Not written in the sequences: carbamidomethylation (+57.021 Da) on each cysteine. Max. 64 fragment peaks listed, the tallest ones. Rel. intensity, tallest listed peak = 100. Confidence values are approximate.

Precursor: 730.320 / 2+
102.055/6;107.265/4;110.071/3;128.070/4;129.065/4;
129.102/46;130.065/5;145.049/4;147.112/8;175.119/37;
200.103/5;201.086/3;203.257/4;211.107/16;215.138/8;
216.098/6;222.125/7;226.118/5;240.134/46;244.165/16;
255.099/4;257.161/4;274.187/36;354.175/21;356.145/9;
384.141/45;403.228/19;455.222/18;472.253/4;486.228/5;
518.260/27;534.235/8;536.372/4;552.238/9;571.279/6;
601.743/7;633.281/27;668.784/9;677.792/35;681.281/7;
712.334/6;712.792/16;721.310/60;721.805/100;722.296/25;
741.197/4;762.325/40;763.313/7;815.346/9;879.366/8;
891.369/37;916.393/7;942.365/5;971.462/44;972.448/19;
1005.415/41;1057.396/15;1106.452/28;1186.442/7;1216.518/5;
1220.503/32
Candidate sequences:
- [-17.0265]-QKNTNEEDDEVR	99%
Mods: cyclisation to pyroglutamate on the N-terminus
Matched intensity: 61%
Backbone bonds with an ion: 10 of 11
Organism: Homo sapiens
Marked peaks:
mz,ion
175.119,y1
274.187,y2
403.228,y3
518.260,y4
633.281,y5
762.325,y6
891.369,y7
1005.415,y8
1106.452,y9
1220.503,y10
240.134,b2
354.175,b3
455.222,b4
942.365,b8
1057.396,b9
1186.442,b10
257.161,y2-NH3
601.743,y10-H2O++
222.125,b2-H2O
552.238,b5-NH3
681.281,b6-NH3
721.310,p-H2O++
721.805,p-NH3++
216.098,NT internal
102.055,imm(E)

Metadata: The sample under study is from Homo sapiens. Experimental condition: material: glioblastoma cell line cells. The fragments were produced by HCD.